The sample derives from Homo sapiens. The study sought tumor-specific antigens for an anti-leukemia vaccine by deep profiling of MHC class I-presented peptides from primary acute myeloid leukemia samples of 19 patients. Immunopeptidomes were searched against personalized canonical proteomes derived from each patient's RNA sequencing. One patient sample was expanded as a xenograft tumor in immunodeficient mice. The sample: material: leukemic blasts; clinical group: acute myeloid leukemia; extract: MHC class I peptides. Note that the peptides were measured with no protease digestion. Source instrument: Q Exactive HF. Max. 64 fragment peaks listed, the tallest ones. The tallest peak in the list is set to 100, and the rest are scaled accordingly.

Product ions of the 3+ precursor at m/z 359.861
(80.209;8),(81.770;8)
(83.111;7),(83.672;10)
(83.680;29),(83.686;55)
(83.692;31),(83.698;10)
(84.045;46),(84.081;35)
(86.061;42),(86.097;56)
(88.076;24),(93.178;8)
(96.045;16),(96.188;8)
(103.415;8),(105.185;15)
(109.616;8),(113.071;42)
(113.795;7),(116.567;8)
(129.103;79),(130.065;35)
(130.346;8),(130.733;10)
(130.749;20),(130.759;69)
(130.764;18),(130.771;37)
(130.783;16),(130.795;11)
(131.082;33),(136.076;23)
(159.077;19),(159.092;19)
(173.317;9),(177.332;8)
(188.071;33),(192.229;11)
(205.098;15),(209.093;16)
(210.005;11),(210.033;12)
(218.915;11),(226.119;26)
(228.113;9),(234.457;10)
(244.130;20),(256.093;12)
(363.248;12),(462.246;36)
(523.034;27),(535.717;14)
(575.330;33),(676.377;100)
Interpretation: GTDKTLRTW
Posterior probability: 99%
Calculated mass: 1076.5615 Da
Matched intensity: 27%
Cleavages seen: 5 of 8
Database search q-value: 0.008
From protein: p21-activated protein kinase-interacting protein 1 (PAK1IP1, Q9NWT1)
Observed mass: 1076.561 Da
Peaks accounted for: 205.098: y1, 462.246: y3, 575.330: y4, 676.377: y5, 159.077: b2, 256.093: b3-H2O, 131.082: a2, 84.081: imm. K-NH3, 86.097: imm. L/I, 159.092: imm. W